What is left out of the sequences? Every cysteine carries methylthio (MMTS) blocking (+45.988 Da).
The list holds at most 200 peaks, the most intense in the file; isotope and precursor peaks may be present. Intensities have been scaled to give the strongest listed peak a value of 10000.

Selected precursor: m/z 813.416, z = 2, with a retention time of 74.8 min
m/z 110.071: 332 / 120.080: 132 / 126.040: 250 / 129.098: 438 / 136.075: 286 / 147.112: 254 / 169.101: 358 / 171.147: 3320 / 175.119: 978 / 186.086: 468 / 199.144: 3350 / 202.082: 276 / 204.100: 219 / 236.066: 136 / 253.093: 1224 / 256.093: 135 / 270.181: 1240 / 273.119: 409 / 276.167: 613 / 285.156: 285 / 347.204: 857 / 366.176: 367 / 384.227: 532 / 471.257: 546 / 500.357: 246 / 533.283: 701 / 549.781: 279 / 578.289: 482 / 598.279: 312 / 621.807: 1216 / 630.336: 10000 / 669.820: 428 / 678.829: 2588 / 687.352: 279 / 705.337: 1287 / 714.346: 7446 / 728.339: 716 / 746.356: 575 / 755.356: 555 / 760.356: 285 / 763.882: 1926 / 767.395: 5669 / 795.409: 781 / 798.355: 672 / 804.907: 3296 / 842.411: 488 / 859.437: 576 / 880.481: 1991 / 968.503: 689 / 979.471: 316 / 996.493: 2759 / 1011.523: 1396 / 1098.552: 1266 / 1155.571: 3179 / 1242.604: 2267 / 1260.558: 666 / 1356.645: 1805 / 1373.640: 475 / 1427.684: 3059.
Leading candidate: VVANSGSMIHPWATR (99%)
PTMs: none
Theoretical neutral mass: 1624.8144 Da
Bond coverage: 14 of 14
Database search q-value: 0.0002
Taxon: Heligmosomoides polygyrus
Peak annotations:
- y1, 175.119
- y2, 276.167
- y3, 347.204
- y4, 533.283
- y5, 630.336
- y6, 767.395
- y7, 880.481
- y8, 1011.523
- y9, 1098.552
- y9²⁺, 549.781
- y10, 1155.571
- y10²⁺, 578.289
- y11, 1242.604
- y11²⁺, 621.807
- y12, 1356.645
- y12²⁺, 678.829
- y13, 1427.684
- y13²⁺, 714.346
- y14²⁺, 763.882
- b2, 199.144
- b3, 270.181
- b4, 384.227
- b5, 471.257
- b8, 746.356
- b9, 859.437
- b10, 996.493
- y12-H2O²⁺, 669.820
- y13-H2O²⁺, 705.337
- b7-NH3, 598.279
- b8-H2O, 728.339
- b9-NH3, 842.411
- b10-NH3, 979.471
- a2, 171.147
- a10, 968.503
- precursor-NH3²⁺, 804.907
- internal-AN, 186.086
- internal-NS, 202.082
- internal-ANS, 273.119
- internal-VAN, 285.156
- imm H, 110.071

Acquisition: Species of origin: Heligmosomoides polygyrus bakeri. The study compares the excretory-secretory proteins of Heligmosomoides polygyrus bakeri fourth-stage larvae, males and females, that developed in mice with dextran sulphate sodium-induced colitis or in untreated control mice. Larvae were collected six days after infection, cultured by sex, and their secreted proteins identified by LC-MS/MS. Recorded for this sample: material: excretory-secretory products; time: L4 stage (6 days post infection). Proteolysis was carried out with trypsin. Data were collected on LTQ Orbitrap Elite.